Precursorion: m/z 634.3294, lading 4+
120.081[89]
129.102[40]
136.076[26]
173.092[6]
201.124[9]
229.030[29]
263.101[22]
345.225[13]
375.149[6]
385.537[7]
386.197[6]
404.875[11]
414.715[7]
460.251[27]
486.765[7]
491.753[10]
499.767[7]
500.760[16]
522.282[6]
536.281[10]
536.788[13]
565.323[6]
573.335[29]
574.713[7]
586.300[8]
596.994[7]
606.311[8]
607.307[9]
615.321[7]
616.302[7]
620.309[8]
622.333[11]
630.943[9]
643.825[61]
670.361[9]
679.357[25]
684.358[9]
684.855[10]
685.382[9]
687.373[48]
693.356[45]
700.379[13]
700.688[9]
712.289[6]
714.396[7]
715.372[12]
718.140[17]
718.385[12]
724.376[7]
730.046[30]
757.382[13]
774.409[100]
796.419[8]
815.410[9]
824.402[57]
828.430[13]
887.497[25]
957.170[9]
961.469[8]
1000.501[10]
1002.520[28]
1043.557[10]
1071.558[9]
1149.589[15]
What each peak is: {"y3 +RLG": 345.225, "y4 +D": 460.251, "y5 +L": 573.335, "y6 +N": 687.373, "y7 +S": 774.409, "y8 +I": 887.497, "y9 +D": 1002.520, "y10 +F": 1149.589, "b8": 828.430, "b8++": 414.715, "b10 +TA": 1000.501, "b10++": 500.760, "b11 +A": 1071.558, "b11++": 536.281, "b13++ +TG": 615.321, "b14++ +G": 643.825, "b15++ +V": 693.356, "b17++ +FD": 824.402, "y6-NH3": 670.361, "y7-NH3": 757.382, "b10-H2O++": 491.753, "b13-H2O++": 606.311, "b15-H2O++": 684.358, "b15-NH3++": 684.855, "b17-H2O++": 815.410, "a11": 1043.557, "internal-TA": 173.092, "internal-IS": 201.124, "internal-FD": 263.101, "immonium F": 120.081, "b11++ isotope": 536.788}
Shortlist:
* KRGTGGVD[Carbamidomethyl]TAATGGVFDISNLDRLG (prob. 0.55)
* K[Carbamidomethyl]RGTGGVDTAATGGVFDISNLDRLG (prob. 0.05)
* [Carbamidomethyl]-KRGTGGVDTAATGGVFDISNLDRLG (prob. 0.05)

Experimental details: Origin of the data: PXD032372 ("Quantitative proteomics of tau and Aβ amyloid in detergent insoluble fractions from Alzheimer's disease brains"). Sample from Homo sapiens. Sample details: material: frontal cortex; clinical group: Alzheimer's disease. For digestion, Lys-N was used. The mass spectrometer used was Orbitrap Eclipse, with HCD as the fragmentation method.